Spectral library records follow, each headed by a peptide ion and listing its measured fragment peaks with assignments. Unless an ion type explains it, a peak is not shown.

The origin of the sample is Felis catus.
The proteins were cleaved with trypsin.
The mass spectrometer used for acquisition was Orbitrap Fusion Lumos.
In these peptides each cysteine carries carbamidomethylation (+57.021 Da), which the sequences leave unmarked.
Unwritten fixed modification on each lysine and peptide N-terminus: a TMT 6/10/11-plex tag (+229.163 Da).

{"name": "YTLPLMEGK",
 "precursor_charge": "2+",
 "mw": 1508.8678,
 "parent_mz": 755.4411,
 "mz": [136.0750, 230.1696, 376.2750, 393.2327, 433.2961, 494.2804, 579.3684, 607.3635, 693.3784, 903.5137, 1016.5983],
 "intensity": [23, 100, 39, 22, 31, 40, 14, 39, 13, 82, 12],
 "ann": ["imm(Y)", "tag ion", "y1", "b1", "y2", "b2", "a3", "b3", "y4", "y6", "y7"]}
P(correct): 99%

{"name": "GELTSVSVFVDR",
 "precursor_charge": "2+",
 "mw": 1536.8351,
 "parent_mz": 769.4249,
 "mz": [120.0799, 175.1178, 230.1687, 273.1182, 287.1902, 388.2369, 416.2318, 501.3208, 529.3145, 630.3608, 699.3806, 717.3923, 722.3795, 760.4129, 816.4598, 885.4803, 903.4899, 908.4758, 984.5472, 1002.5555, 1009.5244, 1122.6007, 1149.6254, 1363.7142],
 "intensity": [22, 100, 72, 22, 17, 20, 45, 10, 36, 27, 12, 30, 10, 20, 27, 29, 54, 14, 29, 36, 32, 32, 24, 49],
 "ann": ["imm(F)", "y1", "tag ion", "y2-NH3", "b1", "a2", "b2", "a3", "b3", "b4", "b5-H2O", "b5", "y6", "precursor-H2O++", "b6", "b7-H2O", "b7", "y8", "b8-H2O", "b8", "y9", "y10", "b9", "b11"]}
P(correct): 99%